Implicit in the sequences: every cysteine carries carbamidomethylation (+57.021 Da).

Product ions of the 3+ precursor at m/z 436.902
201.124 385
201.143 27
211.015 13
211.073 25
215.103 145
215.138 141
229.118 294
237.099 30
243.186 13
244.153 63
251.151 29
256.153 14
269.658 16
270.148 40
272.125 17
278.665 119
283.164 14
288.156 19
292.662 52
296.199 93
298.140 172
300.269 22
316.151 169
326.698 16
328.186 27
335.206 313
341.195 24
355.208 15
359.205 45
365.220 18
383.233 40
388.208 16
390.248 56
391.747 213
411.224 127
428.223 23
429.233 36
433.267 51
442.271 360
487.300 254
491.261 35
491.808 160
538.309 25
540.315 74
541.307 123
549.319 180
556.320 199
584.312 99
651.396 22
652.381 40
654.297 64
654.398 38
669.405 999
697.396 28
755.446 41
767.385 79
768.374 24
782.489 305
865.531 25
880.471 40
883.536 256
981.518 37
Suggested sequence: LDVTILS(ph)PSRK
Estimated confidence: 99%
Mods: phosphorylation on S7 | Chemical formula: C54H98N15O20P | Calculated monoisotopic mass: 1307.6850 Da | Share of listed intensity explained: 82% | Backbone bonds with an ion: 7 of 10 | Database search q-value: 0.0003 | Taxon: Homo sapiens | Measured neutral mass: 1307.684 Da
Explained peaks: 669.405: y6-H3PO4, 201.124: a2, 442.271: y8-H3PO4^2, 335.206: y6-H3PO4^2, 782.489: y7-H3PO4, 229.118: b2, 883.536: y8-H3PO4, 487.300: y4, 391.747: y7-H3PO4^2, 556.320: y5-H3PO4, 549.319: y10-H3PO4^2, 298.140: int DVT-H2O, 316.151: int DVT, 491.808: y9-H3PO4^2, 215.103: int DV, 215.138: int TI, 411.224: b4-H2O, 278.665: y5-H3PO4^2, 767.385: y6, 654.297: y5, 244.153: y4^2, 390.248: y3, 880.471: y7, 981.518: y8, 429.233: b4, 491.261: y8^2, 328.186: b3, 341.195: int PSR

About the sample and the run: Species: Homo sapiens. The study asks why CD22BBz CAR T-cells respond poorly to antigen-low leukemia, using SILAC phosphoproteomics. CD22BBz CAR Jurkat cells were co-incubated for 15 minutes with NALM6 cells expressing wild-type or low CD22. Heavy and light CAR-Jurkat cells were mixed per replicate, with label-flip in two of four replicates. Sample details: strain: Jurkat (CD22BBz CAR clone) co-incubated with NALM6; material: cells; time: 15 min co-incubation; extract: phosphopeptides (TiO2 and Fe-NTA enrichment); fraction: high pH fraction 5. Proteolytic enzyme: trypsin. Fragmentation: HCD; instrument: Q Exactive HF-X.